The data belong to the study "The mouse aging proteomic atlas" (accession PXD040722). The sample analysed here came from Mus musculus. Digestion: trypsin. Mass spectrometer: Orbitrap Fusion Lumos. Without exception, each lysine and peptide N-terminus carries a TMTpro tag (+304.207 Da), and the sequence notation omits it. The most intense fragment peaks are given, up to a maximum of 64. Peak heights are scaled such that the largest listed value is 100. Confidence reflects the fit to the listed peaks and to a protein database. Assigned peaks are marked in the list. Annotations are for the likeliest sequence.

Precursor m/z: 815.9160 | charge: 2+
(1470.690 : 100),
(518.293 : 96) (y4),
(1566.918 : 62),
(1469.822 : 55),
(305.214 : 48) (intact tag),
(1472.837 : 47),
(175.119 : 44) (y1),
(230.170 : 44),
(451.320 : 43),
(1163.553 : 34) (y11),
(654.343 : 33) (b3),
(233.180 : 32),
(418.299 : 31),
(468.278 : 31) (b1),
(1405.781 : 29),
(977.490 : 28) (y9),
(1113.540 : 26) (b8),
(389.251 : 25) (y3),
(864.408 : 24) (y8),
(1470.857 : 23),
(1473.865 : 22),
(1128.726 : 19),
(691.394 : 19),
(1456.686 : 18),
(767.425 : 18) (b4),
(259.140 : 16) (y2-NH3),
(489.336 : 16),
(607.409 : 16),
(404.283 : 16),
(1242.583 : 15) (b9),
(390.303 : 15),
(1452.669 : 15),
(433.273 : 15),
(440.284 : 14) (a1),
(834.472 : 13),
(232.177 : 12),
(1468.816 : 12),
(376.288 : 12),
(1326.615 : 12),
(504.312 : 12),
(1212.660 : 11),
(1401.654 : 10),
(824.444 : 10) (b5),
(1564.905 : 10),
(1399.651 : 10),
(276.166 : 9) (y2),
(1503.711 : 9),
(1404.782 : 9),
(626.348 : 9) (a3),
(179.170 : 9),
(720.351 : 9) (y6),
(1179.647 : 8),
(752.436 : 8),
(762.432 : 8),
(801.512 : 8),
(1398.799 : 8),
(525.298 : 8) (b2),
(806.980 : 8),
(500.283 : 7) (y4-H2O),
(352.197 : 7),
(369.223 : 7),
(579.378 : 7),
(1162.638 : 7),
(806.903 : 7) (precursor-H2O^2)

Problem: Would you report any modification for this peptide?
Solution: None to report.

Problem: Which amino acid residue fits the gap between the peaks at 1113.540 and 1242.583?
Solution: Gap 129.043: glutamate (E), residue mass 129.043.

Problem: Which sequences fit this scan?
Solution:
1) YGEIGSSDEITR (confidence 99%)

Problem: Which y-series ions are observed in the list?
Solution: y1, y2, y3, y4, y6, y8, y9 and y11.

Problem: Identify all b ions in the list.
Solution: b1, b2, b3, b4, b5, b8 and b9.